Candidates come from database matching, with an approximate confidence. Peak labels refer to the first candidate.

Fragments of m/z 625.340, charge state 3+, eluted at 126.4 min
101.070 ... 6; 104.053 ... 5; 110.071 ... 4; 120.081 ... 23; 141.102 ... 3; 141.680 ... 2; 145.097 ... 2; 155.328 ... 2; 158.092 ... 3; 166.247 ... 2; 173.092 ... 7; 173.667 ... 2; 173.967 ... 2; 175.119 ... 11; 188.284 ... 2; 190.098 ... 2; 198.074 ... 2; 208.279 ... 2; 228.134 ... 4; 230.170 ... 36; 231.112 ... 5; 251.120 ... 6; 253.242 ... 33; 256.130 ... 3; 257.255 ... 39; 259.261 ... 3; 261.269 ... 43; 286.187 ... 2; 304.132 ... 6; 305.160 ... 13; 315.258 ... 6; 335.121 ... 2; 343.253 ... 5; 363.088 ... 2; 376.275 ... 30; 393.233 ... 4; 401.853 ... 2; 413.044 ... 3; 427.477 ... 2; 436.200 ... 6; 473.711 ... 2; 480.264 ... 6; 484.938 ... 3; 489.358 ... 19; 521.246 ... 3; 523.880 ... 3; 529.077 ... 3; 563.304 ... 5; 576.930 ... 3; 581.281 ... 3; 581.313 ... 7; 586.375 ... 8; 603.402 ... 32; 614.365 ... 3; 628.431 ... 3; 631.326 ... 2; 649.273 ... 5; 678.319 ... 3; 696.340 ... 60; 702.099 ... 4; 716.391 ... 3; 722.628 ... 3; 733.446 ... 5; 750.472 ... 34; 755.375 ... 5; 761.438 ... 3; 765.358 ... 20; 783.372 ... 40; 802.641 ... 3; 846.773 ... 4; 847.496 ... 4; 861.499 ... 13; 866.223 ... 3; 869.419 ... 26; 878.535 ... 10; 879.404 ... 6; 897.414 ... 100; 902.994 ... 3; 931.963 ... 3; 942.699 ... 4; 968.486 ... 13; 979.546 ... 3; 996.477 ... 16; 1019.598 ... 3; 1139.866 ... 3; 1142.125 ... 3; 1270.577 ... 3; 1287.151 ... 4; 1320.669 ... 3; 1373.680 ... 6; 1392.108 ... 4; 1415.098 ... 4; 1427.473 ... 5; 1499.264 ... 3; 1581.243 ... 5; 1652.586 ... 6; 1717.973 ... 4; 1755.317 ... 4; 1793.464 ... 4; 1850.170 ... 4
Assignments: y1 = 376.275 | y2 = 489.358 | y3 = 603.402 | y4 = 750.472 | y5 = 878.535 | b1 = 393.233 | b2 = 480.264 | b3 = 581.313 | b4 = 696.340 | b5 = 783.372 | b6 = 897.414 | b7 = 996.477 | y3-17 = 586.375 | y4-17 = 733.446 | y5-17 = 861.499 | b3-18 = 563.304 | b5-18 = 765.358 | b6-18 = 879.404 | a5 = 755.375 | a6 = 869.419 | a7 = 968.486 | int. VQ = 228.134 | immonium Q = 101.070 | immonium F = 120.081 | intact tag = 230.170
Peptide matches: {"[TMT6plex]-YSTDSNVQFNLK[TMT6plex]": "99%"}
Modifications: a TMT 6/10/11-plex tag on the N-terminus and a TMT 6/10/11-plex tag on K12
Elemental formula: C78[13C]8H134N18[15N]2O26
Calculated monoisotopic mass: 1872.9987 Da
Intensity explained: 58%
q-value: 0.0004
Taxon: Mytilus galloprovincialis
Precursor neutral mass: 1872.998 Da
Stretches of unproven order: none

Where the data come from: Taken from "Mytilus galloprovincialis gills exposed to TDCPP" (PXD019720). Sample organism: Mytilus galloprovincialis. The sample: run type: fraction series; material: gills; mixed conditions: control, solvent control (acetone) and TDCPP 10 µg/L at 7 and 28 days; extract: high pH reversed-phase peptide fraction; fraction: fraction 5. The sample was digested using trypsin. The instrument was LTQ Orbitrap Elite.